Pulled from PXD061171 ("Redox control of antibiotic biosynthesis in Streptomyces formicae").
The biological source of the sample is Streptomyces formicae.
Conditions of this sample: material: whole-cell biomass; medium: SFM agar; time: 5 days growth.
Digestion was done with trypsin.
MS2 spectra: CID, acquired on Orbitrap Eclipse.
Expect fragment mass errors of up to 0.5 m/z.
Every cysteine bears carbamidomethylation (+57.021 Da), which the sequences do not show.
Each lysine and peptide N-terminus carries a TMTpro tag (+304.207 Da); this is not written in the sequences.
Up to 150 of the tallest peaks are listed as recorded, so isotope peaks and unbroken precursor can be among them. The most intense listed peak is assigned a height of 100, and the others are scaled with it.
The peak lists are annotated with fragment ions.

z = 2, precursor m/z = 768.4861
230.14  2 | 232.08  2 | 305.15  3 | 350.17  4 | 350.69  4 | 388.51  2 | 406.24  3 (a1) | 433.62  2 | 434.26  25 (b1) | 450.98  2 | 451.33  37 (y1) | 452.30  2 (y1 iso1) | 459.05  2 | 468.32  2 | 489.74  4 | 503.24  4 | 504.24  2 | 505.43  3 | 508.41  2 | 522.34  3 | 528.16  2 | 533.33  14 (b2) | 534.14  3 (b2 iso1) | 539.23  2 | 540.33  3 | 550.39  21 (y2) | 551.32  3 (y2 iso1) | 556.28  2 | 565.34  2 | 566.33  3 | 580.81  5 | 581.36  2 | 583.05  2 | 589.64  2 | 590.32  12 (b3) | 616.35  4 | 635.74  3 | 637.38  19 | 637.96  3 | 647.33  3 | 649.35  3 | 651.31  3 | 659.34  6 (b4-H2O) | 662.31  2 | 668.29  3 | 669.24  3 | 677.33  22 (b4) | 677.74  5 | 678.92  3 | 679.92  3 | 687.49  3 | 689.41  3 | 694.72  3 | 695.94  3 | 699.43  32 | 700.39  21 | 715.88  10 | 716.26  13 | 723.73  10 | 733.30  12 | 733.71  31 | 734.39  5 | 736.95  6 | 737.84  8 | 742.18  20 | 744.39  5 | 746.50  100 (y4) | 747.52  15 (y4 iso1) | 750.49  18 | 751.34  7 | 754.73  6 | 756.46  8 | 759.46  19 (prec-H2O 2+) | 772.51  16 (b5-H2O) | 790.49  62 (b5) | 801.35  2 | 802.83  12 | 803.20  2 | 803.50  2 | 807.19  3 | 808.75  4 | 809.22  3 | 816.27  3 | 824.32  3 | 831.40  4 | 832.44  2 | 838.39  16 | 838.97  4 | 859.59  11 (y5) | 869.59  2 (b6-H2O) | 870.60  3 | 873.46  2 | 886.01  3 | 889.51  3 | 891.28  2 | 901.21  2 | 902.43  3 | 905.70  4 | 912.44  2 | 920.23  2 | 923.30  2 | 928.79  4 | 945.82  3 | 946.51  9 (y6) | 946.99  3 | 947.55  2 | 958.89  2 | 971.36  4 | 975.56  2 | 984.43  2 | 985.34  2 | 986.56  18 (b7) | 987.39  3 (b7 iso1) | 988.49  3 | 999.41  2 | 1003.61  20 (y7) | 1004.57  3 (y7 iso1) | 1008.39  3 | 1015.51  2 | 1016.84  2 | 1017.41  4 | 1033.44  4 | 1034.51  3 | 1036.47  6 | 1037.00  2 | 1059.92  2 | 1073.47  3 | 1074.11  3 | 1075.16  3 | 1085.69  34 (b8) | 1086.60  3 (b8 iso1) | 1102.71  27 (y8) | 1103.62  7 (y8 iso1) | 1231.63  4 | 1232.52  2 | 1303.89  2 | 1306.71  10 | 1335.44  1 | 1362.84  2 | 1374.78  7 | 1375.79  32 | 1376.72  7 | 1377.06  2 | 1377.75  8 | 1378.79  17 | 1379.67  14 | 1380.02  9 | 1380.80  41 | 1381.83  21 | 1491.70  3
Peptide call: EVGSLPVVK
Confidence: confident
Mods: only the fixed ones
Chemical formula: C58[13C]14H124N12[15N]4O19
Bond coverage: 7 of 8
Protein: Sugar ABC transporter sugar-binding protein (KY5_6173, A0A291QHK6)
Location: 386-394
Measured neutral mass: 1534.958 Da
Stretches of unproven order: P6-V7